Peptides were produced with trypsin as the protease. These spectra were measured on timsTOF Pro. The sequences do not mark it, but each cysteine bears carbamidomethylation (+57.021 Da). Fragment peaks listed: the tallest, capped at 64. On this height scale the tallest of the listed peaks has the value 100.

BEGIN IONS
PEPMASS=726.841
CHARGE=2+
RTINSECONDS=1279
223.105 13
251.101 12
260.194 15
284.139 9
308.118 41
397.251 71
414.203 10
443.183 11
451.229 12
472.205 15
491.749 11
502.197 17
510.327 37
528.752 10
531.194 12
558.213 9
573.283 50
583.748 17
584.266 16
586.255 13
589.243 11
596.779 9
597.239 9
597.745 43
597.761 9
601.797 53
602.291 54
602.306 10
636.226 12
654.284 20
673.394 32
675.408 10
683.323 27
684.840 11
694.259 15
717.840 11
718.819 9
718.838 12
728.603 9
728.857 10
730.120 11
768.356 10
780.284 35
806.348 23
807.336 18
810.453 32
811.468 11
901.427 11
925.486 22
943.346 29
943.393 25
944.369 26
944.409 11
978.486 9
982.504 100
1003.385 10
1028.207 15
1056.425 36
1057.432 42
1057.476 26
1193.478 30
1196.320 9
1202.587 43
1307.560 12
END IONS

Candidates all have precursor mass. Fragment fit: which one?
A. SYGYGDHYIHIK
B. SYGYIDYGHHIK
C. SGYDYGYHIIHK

A - SYGYGDHYIHIK. b and y ions matched: 16 for A, 12 for B and 7 for C.

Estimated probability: 99%
Fragment ions:
ion	m/z
y(8)	982.504
y(3)	397.251
y(10)²⁺	601.797
y(9)²⁺	573.283
y(10)	1202.587
b(9) iso1	1057.432
b(3)	308.118
y(4)	510.327
b(9)	1056.425
b(7)	780.284
y(5)	673.394
y(6)	810.453
b(10)	1193.478
b(8)	943.346
y(11)²⁺	683.323
y(7)	925.486
y(2)	260.194
a(2)	223.105
b(2)	251.101
precursor-H2O²⁺	717.840
y(8)²⁺	491.749
b(10)²⁺	597.239